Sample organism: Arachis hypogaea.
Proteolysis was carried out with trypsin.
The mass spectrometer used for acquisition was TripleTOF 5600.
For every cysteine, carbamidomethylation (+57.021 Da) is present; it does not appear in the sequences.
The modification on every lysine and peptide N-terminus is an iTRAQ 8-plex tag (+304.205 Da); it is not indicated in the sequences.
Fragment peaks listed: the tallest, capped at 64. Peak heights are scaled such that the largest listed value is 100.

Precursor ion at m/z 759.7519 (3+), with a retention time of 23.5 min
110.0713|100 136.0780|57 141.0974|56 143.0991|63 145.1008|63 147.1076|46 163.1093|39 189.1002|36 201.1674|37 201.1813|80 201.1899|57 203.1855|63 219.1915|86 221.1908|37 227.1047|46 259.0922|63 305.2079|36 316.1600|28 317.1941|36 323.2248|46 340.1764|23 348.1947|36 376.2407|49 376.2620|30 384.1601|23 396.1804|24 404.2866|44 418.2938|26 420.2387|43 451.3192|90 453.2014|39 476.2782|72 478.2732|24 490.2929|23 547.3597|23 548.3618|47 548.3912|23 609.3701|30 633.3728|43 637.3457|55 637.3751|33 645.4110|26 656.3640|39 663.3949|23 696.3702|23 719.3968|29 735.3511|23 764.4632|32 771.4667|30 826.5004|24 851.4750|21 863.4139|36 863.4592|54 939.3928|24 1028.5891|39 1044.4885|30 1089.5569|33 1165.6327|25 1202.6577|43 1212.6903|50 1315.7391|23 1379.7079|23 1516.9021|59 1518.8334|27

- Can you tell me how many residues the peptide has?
  15 residues in total.

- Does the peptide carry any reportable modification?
  No, there is none to report.

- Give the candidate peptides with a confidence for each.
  {"AGGFPEPELIHYNPK": "99%"}

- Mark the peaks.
  110.0713  immonium H
451.3192  y(1)+
136.0780  immonium Y
863.4592  b(6)+
1202.6577  b(9)+
1089.5569  b(8)+
490.2929  b(3)+
1315.7391  b(10)+

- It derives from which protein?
  NAD-dependent epimerase/dehydratase domain-containing protein (Ahy_A02g009633, A0A445EHL4), residues 297 to 311; it is shared, with other genes numbering 1.

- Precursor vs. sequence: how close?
  We calculate m/z 759.7544, so the error is -3.3 ppm.

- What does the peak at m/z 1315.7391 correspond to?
  For m/z 1315.7391, the assignment is b(10)+: the first 10 residues (AGGFPEPELI), charge 1+.